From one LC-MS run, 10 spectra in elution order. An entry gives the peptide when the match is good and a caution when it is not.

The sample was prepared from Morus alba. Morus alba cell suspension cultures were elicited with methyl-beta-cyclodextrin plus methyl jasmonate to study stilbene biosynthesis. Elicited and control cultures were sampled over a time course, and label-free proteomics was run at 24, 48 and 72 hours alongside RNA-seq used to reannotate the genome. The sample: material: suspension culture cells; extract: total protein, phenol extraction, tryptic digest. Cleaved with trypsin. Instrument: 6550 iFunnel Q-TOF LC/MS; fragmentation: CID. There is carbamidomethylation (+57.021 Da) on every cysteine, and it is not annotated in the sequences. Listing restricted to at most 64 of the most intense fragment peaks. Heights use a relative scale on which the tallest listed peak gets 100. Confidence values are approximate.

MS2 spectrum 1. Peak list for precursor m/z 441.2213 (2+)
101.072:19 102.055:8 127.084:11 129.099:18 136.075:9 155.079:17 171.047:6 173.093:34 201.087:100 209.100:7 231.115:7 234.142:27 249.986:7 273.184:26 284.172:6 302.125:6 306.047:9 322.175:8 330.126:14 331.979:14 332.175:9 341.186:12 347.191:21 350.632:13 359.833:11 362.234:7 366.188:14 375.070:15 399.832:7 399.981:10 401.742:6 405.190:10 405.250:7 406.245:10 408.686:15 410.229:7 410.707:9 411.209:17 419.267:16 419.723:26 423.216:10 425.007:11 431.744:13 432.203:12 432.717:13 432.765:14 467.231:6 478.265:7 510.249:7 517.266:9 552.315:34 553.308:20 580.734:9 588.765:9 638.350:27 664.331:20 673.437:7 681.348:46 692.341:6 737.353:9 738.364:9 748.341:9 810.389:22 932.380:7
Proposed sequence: AEEFK[Carbamyl]SK (0.75); alternatively AEEFKSK[Carbamyl] (0.15)
Positional isomers that this scan does not fully resolve.
Annotated peaks under the best match:
101.072 19 ?
102.055 8 immonium E
127.084 11 ?
129.099 18 ?
136.075 9 ?
155.079 17 ?
171.047 6 ?
173.093 34 a2
201.087 100 b2
209.100 7 ?
231.115 7 ?
234.142 27 y2
249.986 7 ?
273.184 26 ?
284.172 6 ?
302.125 6 ?
306.047 9 ?
322.175 8 ?
330.126 14 b3
331.979 14 ?
332.175 9 y5-18^2
341.186 12 y5^2
347.191 21 ?
350.632 13 ?
359.833 11 ?
362.234 7 ?
366.188 14 ?
375.070 15 ?
399.832 7 ?
399.981 10 ?
401.742 6 ?
405.190 10 ?
405.250 7 y3
406.245 10 ?
408.686 15 ?
410.229 7 ?
410.707 9 ?
411.209 17 ?
419.267 16 ?
419.723 26 ?
423.216 10 ?
425.007 11 ?
431.744 13 ?
432.203 12 ?
432.717 13 parent-17^2
432.765 14 ?
467.231 6 ?
478.265 7 ?
510.249 7 ?
517.266 9 ?
552.315 34 y4
553.308 20 ?
580.734 9 ?
588.765 9 ?
638.350 27 ?
664.331 20 y5-17
673.437 7 ?
681.348 46 y5
692.341 6 ?
737.353 9 ?
738.364 9 ?
748.341 9 ?
810.389 22 y6
932.380 7 ?

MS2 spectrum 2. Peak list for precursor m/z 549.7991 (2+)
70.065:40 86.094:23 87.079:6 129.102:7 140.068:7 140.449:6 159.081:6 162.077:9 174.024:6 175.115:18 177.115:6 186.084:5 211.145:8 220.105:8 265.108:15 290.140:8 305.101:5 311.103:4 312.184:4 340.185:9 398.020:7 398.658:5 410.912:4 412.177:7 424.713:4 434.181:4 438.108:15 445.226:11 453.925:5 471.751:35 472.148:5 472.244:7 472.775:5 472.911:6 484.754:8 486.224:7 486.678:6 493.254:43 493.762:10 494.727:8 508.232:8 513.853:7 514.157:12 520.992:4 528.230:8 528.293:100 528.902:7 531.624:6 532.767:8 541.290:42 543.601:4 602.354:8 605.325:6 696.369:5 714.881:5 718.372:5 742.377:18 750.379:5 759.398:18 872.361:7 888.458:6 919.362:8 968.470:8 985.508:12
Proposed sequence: LPENAK[Carbamyl]IDR (0.75)
Annotated peaks:
70.065 40 immonium P
86.094 23 immonium L/I
87.079 6 ?
129.102 7 ?
140.068 7 ?
140.449 6 ?
159.081 6 ?
162.077 9 ?
174.024 6 ?
175.115 18 y1
177.115 6 ?
186.084 5 ?
211.145 8 b2
220.105 8 ?
265.108 15 ?
290.140 8 ?
305.101 5 ?
311.103 4 ?
312.184 4 ?
340.185 9 b3
398.020 7 ?
398.658 5 ?
410.912 4 ?
412.177 7 ?
424.713 4 ?
434.181 4 ?
438.108 15 ?
445.226 11 ?
453.925 5 ?
471.751 35 ?
472.148 5 ?
472.244 7 ?
472.775 5 ?
472.911 6 ?
484.754 8 ?
486.224 7 ?
486.678 6 ?
493.254 43 y8^2
493.762 10 ?
494.727 8 ?
508.232 8 b5-17
513.853 7 ?
514.157 12 ?
520.992 4 ?
528.230 8 ?
528.293 100 ?
528.902 7 ?
531.624 6 ?
532.767 8 ?
541.290 42 parent-17^2
543.601 4 ?
602.354 8 ?
605.325 6 ?
696.369 5 b6
714.881 5 ?
718.372 5 ?
742.377 18 y6-17
750.379 5 ?
759.398 18 y6
872.361 7 ?
888.458 6 y7
919.362 8 ?
968.470 8 y8-17
985.508 12 y8

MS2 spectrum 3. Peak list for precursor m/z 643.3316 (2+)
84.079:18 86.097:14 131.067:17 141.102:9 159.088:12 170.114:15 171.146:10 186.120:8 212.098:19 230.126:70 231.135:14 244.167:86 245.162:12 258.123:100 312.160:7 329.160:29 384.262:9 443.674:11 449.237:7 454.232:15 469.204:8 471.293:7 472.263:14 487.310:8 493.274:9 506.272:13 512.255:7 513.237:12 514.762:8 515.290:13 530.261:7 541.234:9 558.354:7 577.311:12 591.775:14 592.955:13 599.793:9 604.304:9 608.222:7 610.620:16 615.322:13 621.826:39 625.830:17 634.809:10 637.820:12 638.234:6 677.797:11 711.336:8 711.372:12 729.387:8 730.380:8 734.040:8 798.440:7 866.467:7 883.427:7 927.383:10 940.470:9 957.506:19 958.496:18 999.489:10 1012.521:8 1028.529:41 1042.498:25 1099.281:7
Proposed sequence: AWAGK[Carbamyl]EENIPK (0.90)
Error: +1.9 ppm
Bonds covered: 5 of 10
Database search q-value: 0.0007
Annotated peaks:
84.079 18 ?
86.097 14 immonium L/I
131.067 17 ?
141.102 9 ?
159.088 12 ?
170.114 15 ?
171.146 10 ?
186.120 8 ?
212.098 19 ?
230.126 70 a2
231.135 14 ?
244.167 86 y2
245.162 12 ?
258.123 100 b2
312.160 7 ?
329.160 29 b3
384.262 9 ?
443.674 11 ?
449.237 7 ?
454.232 15 ENIP internal
469.204 8 ?
471.293 7 y4
472.263 14 ?
487.310 8 ?
493.274 9 ?
506.272 13 ?
512.255 7 ?
513.237 12 b9-17^2
514.762 8 y9^2
515.290 13 ?
530.261 7 ?
541.234 9 ?
558.354 7 ?
577.311 12 ?
591.775 14 ?
592.955 13 ?
599.793 9 ?
604.304 9 ?
608.222 7 ?
610.620 16 ?
615.322 13 ?
621.826 39 ?
625.830 17 ?
634.809 10 parent-17^2
637.820 12 ?
638.234 6 ?
677.797 11 ?
711.336 8 ?
711.372 12 y6-18
729.387 8 y6
730.380 8 ?
734.040 8 ?
798.440 7 ?
866.467 7 ?
883.427 7 ?
927.383 10 ?
940.470 9 y8-17
957.506 19 y8
958.496 18 ?
999.489 10 ?
1012.521 8 ?
1028.529 41 y9
1042.498 25 b9
1099.281 7 ?

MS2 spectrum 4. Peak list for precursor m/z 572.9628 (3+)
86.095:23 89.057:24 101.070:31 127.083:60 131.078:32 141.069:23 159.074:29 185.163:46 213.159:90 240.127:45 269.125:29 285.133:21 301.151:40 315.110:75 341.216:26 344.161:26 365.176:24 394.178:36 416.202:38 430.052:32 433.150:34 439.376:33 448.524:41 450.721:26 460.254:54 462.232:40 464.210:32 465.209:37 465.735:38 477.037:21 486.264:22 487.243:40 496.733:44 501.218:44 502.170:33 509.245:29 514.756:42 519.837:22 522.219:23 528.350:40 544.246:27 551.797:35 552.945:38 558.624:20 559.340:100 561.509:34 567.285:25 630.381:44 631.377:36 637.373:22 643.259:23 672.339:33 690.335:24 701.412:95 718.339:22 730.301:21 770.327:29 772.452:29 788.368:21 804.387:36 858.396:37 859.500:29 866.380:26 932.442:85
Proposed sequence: K[Carbamyl]EENKDASAAAGLLEK (0.70); alternatively KEENK[Carbamyl]DASAAAGLLEK (0.10)
Positional isomers that this scan does not fully resolve.
Annotated peaks under the best match:
86.095 23 immonium L/I
89.057 24 ?
101.070 31 ?
127.083 60 ?
131.078 32 ?
141.069 23 ?
159.074 29 ?
185.163 46 ?
213.159 90 ?
240.127 45 ?
269.125 29 ?
285.133 21 ?
301.151 40 b2
315.110 75 ?
341.216 26 ?
344.161 26 ?
365.176 24 ?
394.178 36 b6^2
416.202 38 ?
430.052 32 ?
433.150 34 ?
439.376 33 ?
448.524 41 ?
450.721 26 ?
460.254 54 ?
462.232 40 ?
464.210 32 b8-18^2
465.209 37 ?
465.735 38 ?
477.037 21 ?
486.264 22 ?
487.243 40 ?
496.733 44 ?
501.218 44 ?
502.170 33 ?
509.245 29 ?
514.756 42 ?
519.837 22 ?
522.219 23 ?
528.350 40 ?
544.246 27 b4
551.797 35 ?
552.945 38 ?
558.624 20 ?
559.340 100 y5
561.509 34 ?
567.285 25 parent-17^3
630.381 44 y6
631.377 36 ?
637.373 22 ?
643.259 23 ?
672.339 33 b5
690.335 24 ?
701.412 95 y7
718.339 22 ?
730.301 21 ?
770.327 29 b6-17
772.452 29 y8
788.368 21 ?
804.387 36 ?
858.396 37 b7
859.500 29 y9
866.380 26 ?
932.442 85 ?

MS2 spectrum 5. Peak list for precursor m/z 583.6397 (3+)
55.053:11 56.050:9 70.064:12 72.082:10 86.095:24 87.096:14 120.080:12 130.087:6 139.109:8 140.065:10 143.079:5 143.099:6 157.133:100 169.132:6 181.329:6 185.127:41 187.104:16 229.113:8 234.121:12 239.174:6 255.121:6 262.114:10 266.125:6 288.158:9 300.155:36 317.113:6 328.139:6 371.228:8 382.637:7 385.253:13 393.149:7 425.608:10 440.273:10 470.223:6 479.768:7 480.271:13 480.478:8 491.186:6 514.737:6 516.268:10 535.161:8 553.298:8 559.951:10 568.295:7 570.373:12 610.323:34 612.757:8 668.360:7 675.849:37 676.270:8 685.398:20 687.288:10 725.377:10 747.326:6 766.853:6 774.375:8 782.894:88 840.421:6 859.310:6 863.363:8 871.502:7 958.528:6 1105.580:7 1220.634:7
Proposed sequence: ALDVM[Oxidation]NFASVN[Deamidated]GKPIR (0.85)
Error: +2.6 ppm
Bonds covered: 7 of 15
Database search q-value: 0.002
Annotated peaks:
55.053 11 ?
56.050 9 ?
70.064 12 immonium P
72.082 10 immonium V
86.095 24 immonium L/I
87.096 14 ?
120.080 12 immonium F
130.087 6 ?
139.109 8 ?
140.065 10 ?
143.079 5 ?
143.099 6 ?
157.133 100 a2
169.132 6 ?
181.329 6 ?
185.127 41 b2
187.104 16 ?
229.113 8 ?
234.121 12 ?
239.174 6 ?
255.121 6 ?
262.114 10 ?
266.125 6 ?
288.158 9 ?
300.155 36 b3
317.113 6 ?
328.139 6 ?
371.228 8 ?
382.637 7 ?
385.253 13 y3
393.149 7 ?
425.608 10 ?
440.273 10 ?
470.223 6 ?
479.768 7 ?
480.271 13 ?
480.478 8 ?
491.186 6 ?
514.737 6 ?
516.268 10 ?
535.161 8 ?
553.298 8 ?
559.951 10 ?
568.295 7 ?
570.373 12 y5
610.323 34 ?
612.757 8 ?
668.360 7 y6-17
675.849 37 y12^2
676.270 8 ?
685.398 20 y6
687.288 10 ?
725.377 10 y13^2
747.326 6 ?
766.853 6 ?
774.375 8 y14-17^2
782.894 88 y14^2
840.421 6 ?
859.310 6 ?
863.363 8 ?
871.502 7 y8
958.528 6 ?
1105.580 7 ?
1220.634 7 ?

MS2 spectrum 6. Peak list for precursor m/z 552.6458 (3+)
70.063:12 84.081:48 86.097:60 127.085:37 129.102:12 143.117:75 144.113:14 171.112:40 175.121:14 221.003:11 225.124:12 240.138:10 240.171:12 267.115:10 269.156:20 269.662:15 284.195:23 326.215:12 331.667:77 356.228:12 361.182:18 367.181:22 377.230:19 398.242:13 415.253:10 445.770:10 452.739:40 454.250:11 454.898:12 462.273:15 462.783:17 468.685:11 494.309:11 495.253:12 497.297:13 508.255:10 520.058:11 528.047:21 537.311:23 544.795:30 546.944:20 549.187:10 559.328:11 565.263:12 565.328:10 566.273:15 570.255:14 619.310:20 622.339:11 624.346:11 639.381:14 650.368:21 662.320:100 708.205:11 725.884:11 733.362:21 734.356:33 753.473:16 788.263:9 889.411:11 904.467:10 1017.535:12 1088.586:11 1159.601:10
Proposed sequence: GILNVAAIK[Carbamyl]APGFGER (0.90)
Error: +0.0 ppm
Bonds covered: 13 of 15
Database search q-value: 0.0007
Annotated peaks:
70.063 12 immonium P
84.081 48 ?
86.097 60 immonium L/I
127.085 37 ?
129.102 12 ?
143.117 75 a2
144.113 14 ?
171.112 40 b2
175.121 14 y1
221.003 11 ?
225.124 12 ?
240.138 10 ?
240.171 12 ?
267.115 10 ?
269.156 20 ?
269.662 15 ?
284.195 23 b3
326.215 12 ?
331.667 77 y6^2
356.228 12 AIK[Carbamyl] internal
361.182 18 y3
367.181 22 y7^2
377.230 19 ?
398.242 13 b4
415.253 10 ?
445.770 10 ?
452.739 40 y8^2
454.250 11 ?
454.898 12 ?
462.273 15 ?
462.783 17 ?
468.685 11 ?
494.309 11 ?
495.253 12 ?
497.297 13 ?
508.255 10 y4
520.058 11 ?
528.047 21 ?
537.311 23 ?
544.795 30 y10^2
546.944 20 ?
549.187 10 ?
559.328 11 ?
565.263 12 y5
565.328 10 ?
566.273 15 ?
570.255 14 ?
619.310 20 ?
622.339 11 ?
624.346 11 ?
639.381 14 b7
650.368 21 ?
662.320 100 y6
708.205 11 ?
725.884 11 ?
733.362 21 y7
734.356 33 ?
753.473 16 ?
788.263 9 ?
889.411 11 ?
904.467 10 y8
1017.535 12 y9
1088.586 11 y10
1159.601 10 y11

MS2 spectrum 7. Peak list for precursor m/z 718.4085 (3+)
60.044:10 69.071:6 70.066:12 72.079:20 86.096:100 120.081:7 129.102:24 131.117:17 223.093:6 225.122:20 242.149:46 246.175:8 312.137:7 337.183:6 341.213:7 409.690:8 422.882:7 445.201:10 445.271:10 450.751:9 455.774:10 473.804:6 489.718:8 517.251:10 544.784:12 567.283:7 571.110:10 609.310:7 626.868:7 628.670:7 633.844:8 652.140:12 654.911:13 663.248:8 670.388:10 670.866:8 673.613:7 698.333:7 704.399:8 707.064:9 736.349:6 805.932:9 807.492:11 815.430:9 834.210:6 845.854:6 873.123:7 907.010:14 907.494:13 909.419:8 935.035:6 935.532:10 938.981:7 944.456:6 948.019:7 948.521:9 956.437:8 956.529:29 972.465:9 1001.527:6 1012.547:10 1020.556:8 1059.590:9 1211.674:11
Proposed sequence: IQVSNTK[Carbamyl]KPLFFYVNLAK (0.30)
Annotated peaks:
60.044 10 immonium S
69.071 6 ?
70.066 12 immonium P
72.079 20 immonium V
86.096 100 immonium L/I
120.081 7 immonium F
129.102 24 y1-18
131.117 17 ?
223.093 6 ?
225.122 20 b2-17
242.149 46 b2
246.175 8 ?
312.137 7 ?
337.183 6 ?
341.213 7 b3
409.690 8 ?
422.882 7 ?
445.201 10 ?
445.271 10 y4
450.751 9 ?
455.774 10 ?
473.804 6 ?
489.718 8 ?
517.251 10 ?
544.784 12 ?
567.283 7 ?
571.110 10 ?
609.310 7 ?
626.868 7 ?
628.670 7 ?
633.844 8 ?
652.140 12 ?
654.911 13 ?
663.248 8 ?
670.388 10 y11^2
670.866 8 ?
673.613 7 ?
698.333 7 ?
704.399 8 ?
707.064 9 ?
736.349 6 ?
805.932 9 ?
807.492 11 ?
815.430 9 ?
834.210 6 ?
845.854 6 ?
873.123 7 ?
907.010 14 y15^2
907.494 13 ?
909.419 8 ?
935.035 6 ?
935.532 10 ?
938.981 7 ?
944.456 6 ?
948.019 7 y16-17^2
948.521 9 y16-17^2 M+1
956.437 8 ?
956.529 29 y16^2
972.465 9 ?
1001.527 6 y8
1012.547 10 ?
1020.556 8 y17^2
1059.590 9 ?
1211.674 11 y10

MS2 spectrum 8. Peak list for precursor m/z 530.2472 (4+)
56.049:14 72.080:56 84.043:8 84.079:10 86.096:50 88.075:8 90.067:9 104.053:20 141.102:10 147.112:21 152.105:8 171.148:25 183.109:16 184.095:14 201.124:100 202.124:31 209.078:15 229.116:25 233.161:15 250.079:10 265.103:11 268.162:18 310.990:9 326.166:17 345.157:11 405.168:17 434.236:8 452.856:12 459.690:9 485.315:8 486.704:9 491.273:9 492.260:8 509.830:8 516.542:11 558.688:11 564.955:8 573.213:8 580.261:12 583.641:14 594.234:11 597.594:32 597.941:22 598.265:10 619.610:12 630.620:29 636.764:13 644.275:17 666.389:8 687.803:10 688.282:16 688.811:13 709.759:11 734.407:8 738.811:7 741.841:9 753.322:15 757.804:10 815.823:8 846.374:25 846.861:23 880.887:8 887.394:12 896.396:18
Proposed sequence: DLVVSVMSAMGEEQICALK plus a potassium ion in place of a proton (+37.956 Da), site not determined (0.30)
Annotated peaks:
56.049 14 ?
72.080 56 immonium V
84.043 8 ?
84.079 10 ?
86.096 50 immonium L/I
88.075 8 ?
90.067 9 ?
104.053 20 immonium M
141.102 10 ?
147.112 21 y1
152.105 8 ?
171.148 25 ?
183.109 16 ?
184.095 14 ?
201.124 100 a2
202.124 31 ?
209.078 15 ?
229.116 25 b2
233.161 15 ?
250.079 10 ?
265.103 11 ?
268.162 18 ?
310.990 9 ?
326.166 17 ?
345.157 11 ?
405.168 17 ?
434.236 8 ?
452.856 12 ?
459.690 9 ?
485.315 8 ?
486.704 9 ?
491.273 9 y4
492.260 8 ?
509.830 8 ?
516.542 11 ?
558.688 11 ?
564.955 8 ?
573.213 8 ?
580.261 12 ?
583.641 14 ?
594.234 11 ?
597.594 32 ?
597.941 22 ?
598.265 10 ?
619.610 12 ?
630.620 29 ?
636.764 13 ?
644.275 17 y11^2
666.389 8 ?
687.803 10 y12^2
688.282 16 ?
688.811 13 ?
709.759 11 ?
734.407 8 ?
738.811 7 ?
741.841 9 ?
753.322 15 y13^2
757.804 10 ?
815.823 8 ?
846.374 25 y15^2
846.861 23 ?
880.887 8 ?
887.394 12 y16-17^2
896.396 18 ?

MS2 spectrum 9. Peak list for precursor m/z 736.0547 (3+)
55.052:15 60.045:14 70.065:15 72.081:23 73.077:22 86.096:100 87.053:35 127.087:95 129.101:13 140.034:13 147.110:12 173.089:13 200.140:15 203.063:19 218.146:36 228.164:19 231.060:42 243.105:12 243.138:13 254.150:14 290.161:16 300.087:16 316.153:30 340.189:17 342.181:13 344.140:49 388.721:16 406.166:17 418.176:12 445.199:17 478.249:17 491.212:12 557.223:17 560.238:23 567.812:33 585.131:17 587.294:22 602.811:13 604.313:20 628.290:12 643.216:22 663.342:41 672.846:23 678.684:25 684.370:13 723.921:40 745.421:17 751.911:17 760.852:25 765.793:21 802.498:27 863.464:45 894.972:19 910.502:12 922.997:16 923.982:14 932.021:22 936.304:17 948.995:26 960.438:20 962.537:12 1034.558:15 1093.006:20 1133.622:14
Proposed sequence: DDLFNINAGIVK[Carbamyl]SLCTAIAK (0.90)
Error: -1.8 ppm
Bonds covered: 11 of 19
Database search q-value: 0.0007
Annotated peaks:
55.052 15 ?
60.045 14 ?
70.065 15 ?
72.081 23 immonium V
73.077 22 ?
86.096 100 immonium L/I
87.053 35 ?
127.087 95 ?
129.101 13 y1-18
140.034 13 ?
147.110 12 y1
173.089 13 ?
200.140 15 y2-18
203.063 19 a2
218.146 36 y2
228.164 19 ?
231.060 42 b2
243.105 12 NAG internal
243.138 13 ?
254.150 14 ?
290.161 16 ?
300.087 16 ?
316.153 30 a3
340.189 17 ?
342.181 13 ?
344.140 49 b3
388.721 16 y7^2
406.166 17 ?
418.176 12 ?
445.199 17 ?
478.249 17 ?
491.212 12 b4
557.223 17 ?
560.238 23 ?
567.812 33 ?
585.131 17 ?
587.294 22 ?
602.811 13 ?
604.313 20 ?
628.290 12 ?
643.216 22 ?
663.342 41 y6
672.846 23 ?
678.684 25 ?
684.370 13 ?
723.921 40 ?
745.421 17 ?
751.911 17 ?
760.852 25 ?
765.793 21 ?
802.498 27 ?
863.464 45 y8
894.972 19 ?
910.502 12 ?
922.997 16 y17-18^2
923.982 14 ?
932.021 22 y17^2
936.304 17 ?
948.995 26 ?
960.438 20 b9
962.537 12 ?
1034.558 15 y9
1093.006 20 ?
1133.622 14 y10

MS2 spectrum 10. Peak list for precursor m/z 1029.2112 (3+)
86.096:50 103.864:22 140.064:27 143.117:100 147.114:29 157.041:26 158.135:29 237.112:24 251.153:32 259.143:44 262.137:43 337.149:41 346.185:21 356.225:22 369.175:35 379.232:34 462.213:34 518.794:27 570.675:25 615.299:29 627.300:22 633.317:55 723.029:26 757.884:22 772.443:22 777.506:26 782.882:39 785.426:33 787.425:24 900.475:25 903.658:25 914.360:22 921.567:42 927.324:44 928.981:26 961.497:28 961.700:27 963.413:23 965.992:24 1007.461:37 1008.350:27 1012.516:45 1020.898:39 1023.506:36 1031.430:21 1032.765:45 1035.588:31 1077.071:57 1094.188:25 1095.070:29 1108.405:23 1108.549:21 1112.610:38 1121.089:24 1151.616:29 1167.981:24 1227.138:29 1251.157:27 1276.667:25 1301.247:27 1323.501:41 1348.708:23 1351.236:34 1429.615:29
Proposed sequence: GISEFVVMAADTEPLEILLHLPLLAEDK with a sodium ion in place of a proton (+21.982 Da); the site is not settled (0.40)
Annotated peaks:
86.096 50 immonium L/I
103.864 22 ?
140.064 27 ?
143.117 100 a2
147.114 29 y1
157.041 26 ?
158.135 29 ?
237.112 24 ?
251.153 32 ?
259.143 44 ?
262.137 43 y2
337.149 41 ?
346.185 21 ?
356.225 22 ?
369.175 35 b4-18
379.232 34 ?
462.213 34 y4
518.794 27 ?
570.675 25 ?
615.299 29 b6-18
627.300 22 ?
633.317 55 b6
723.029 26 ?
757.884 22 ?
772.443 22 ?
777.506 26 ?
782.882 39 ?
785.426 33 y7
787.425 24 ?
900.475 25 ?
903.658 25 ?
914.360 22 ?
921.567 42 ?
927.324 44 ?
928.981 26 ?
961.497 28 ?
961.700 27 ?
963.413 23 ?
965.992 24 ?
1007.461 37 ?
1008.350 27 ?
1012.516 45 ?
1020.898 39 ?
1023.506 36 parent-17^3
1031.430 21 ?
1032.765 45 ?
1035.588 31 y9
1077.071 57 ?
1094.188 25 ?
1095.070 29 ?
1108.405 23 ?
1108.549 21 ?
1112.610 38 ?
1121.089 24 ?
1151.616 29 ?
1167.981 24 ?
1227.138 29 y22^2
1251.157 27 ?
1276.667 25 y23^2
1301.247 27 ?
1323.501 41 ?
1348.708 23 ?
1351.236 34 ?
1429.615 29 ?